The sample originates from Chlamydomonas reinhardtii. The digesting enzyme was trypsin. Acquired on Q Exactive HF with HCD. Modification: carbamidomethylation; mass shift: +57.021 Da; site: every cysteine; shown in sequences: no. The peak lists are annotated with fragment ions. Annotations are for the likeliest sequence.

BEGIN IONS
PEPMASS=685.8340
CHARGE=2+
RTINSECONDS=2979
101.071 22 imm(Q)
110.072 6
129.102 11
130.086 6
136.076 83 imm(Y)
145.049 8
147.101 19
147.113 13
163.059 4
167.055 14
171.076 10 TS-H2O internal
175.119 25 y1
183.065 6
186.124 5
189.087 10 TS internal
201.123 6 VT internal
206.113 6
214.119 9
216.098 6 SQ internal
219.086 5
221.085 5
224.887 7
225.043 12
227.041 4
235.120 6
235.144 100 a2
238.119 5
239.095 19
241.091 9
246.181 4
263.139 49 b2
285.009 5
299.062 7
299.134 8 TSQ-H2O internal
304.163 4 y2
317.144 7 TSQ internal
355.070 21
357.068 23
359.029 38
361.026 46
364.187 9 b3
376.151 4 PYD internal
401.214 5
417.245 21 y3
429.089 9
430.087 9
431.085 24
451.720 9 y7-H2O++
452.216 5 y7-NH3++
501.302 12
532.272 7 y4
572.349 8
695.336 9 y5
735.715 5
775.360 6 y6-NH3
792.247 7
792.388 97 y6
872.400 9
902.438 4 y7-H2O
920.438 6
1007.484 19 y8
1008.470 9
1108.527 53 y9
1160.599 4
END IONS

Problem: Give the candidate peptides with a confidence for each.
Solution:
#1 YVTSQPYDLER (0.99)

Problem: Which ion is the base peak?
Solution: m/z 235.144 represents a2, namely the first 2 residues (YV), charge 1+, minus CO.

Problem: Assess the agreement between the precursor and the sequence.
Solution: The m/z calculates to 685.8330, so the error is +1.5 ppm.